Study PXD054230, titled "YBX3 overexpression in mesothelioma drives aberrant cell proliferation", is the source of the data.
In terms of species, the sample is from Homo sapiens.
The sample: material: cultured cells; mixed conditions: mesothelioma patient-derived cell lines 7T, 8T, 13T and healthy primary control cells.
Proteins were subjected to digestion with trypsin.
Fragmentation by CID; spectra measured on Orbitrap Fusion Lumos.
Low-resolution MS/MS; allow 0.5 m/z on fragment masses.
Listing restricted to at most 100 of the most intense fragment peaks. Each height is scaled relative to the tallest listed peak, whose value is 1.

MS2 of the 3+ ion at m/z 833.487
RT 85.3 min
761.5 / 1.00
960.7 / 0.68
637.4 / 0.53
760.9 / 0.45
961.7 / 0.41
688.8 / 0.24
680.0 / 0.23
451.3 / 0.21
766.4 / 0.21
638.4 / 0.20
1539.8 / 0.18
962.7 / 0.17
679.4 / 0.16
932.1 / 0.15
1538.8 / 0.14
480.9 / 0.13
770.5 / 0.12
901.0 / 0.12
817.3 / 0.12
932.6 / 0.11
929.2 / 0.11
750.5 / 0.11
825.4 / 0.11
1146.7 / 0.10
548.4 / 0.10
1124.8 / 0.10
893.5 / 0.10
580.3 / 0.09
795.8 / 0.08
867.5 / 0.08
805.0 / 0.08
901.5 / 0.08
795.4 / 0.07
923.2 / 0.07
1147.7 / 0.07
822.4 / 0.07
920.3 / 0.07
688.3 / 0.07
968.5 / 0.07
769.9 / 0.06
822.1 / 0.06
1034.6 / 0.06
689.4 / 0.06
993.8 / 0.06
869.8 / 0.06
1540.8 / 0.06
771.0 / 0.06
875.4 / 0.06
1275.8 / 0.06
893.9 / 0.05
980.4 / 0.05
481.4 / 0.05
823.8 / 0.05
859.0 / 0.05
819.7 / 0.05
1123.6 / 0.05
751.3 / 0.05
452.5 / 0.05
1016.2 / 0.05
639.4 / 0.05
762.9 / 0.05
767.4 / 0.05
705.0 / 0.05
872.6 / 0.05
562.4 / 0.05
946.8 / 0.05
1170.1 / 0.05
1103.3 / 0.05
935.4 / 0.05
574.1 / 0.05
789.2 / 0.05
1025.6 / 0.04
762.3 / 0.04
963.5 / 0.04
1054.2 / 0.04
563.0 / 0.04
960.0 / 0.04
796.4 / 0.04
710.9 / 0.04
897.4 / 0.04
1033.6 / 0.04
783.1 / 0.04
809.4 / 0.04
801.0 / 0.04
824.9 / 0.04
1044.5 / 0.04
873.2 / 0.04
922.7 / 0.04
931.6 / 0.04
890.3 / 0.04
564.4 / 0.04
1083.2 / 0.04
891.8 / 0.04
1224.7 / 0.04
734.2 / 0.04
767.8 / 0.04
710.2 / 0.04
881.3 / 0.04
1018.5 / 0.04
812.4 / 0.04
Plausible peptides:
1) (ac)-AGYK(tmtpro)PVAIQTYPILGEK(tmtpro) (99%)
Elemental formula: C105[13C]14H190N22[15N]4O31
Theoretical neutral mass: 2497.4441 Da
Matched intensity: 42%
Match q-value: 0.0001
Organism: Homo sapiens
Residues the ladder does not order: G2-Y3, P5-A7, P12-I13
Fragment matches: 451.3: y1, 580.3: y2, 637.4: y3, 750.5: y4, 960.7: y6, 480.9: y6^2+, 1123.6: y7, 1224.7: y8, 867.5: y13^2+, 1083.2: y14^2+, 795.8: y16^3+, 766.4: b4, 1033.6: b7, 1146.7: b8, 688.8: b10^2+, 1538.8: b11, 931.6: b14^2+, 679.4: b10-H2O^2+, 760.9: b11-H2O^2+, 452.5: y1 iso1, 638.4: y3 iso1, 767.4: b4 iso1, 961.7: y6 iso1, 1147.7: b8 iso1